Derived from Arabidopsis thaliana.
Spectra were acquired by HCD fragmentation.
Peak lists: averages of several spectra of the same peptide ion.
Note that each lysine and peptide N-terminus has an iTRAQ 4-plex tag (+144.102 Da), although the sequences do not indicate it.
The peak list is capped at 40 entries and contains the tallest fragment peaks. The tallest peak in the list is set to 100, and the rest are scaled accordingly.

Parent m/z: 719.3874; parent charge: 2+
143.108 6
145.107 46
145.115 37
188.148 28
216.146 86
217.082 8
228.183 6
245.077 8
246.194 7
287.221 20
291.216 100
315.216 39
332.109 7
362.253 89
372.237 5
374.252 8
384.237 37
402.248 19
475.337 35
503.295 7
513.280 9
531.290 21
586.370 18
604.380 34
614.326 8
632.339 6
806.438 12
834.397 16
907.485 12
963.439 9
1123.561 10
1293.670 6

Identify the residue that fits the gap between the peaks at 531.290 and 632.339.
The residue matching the gap of 101.049 is threonine (T), residue mass 101.048.

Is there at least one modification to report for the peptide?
Modifications to report: none.

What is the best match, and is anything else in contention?
AVSETSDELAK
Probability: 0.99

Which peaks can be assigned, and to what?
tag ion 145.107
b1 216.146
int(SE) 217.082
int(DE) 245.077
a2 287.221
y1 291.216
b2 315.216
int(SDE) 332.109
y2 362.253
a3 374.252
b3-18 384.237
b3 402.248
y3 475.337
a4 503.295
b4-18 513.280
b4 531.290
y4-18 586.370
y4 604.380
b5-18 614.326
b5 632.339
y6 806.438
b7 834.397
y7 907.485
b8 963.439
y9 1123.561